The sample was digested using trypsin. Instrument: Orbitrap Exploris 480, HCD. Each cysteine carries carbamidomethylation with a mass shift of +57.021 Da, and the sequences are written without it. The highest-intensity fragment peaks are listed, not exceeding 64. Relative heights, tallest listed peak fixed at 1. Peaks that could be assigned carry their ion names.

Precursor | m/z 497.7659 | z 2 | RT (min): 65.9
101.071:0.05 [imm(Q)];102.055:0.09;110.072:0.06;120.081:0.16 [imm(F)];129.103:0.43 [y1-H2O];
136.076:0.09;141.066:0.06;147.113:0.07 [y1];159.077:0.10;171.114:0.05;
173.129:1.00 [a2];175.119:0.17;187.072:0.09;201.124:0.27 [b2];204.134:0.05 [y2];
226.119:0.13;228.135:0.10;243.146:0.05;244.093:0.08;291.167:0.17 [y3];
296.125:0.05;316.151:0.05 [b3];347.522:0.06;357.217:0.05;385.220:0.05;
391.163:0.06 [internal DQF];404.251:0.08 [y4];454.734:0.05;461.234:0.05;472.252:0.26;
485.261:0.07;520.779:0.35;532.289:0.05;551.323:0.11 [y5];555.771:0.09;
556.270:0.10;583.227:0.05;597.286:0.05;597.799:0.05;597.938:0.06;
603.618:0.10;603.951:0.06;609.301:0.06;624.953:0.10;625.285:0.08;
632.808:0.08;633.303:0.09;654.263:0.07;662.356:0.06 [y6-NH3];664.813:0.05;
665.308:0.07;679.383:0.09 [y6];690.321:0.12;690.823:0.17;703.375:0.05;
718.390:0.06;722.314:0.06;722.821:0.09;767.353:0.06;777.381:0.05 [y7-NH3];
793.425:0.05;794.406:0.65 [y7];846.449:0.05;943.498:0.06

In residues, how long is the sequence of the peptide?
Its length is 9 residues.

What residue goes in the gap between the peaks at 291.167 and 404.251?
Observed 113.084, residue mass 113.084, matched to leucine or isoleucine (L/I).

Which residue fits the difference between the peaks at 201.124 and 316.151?
The observed gap, 115.027, agrees with the residue mass of aspartate (D), 115.027.

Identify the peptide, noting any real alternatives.
SLDQFLSGK
Est. probability: 99%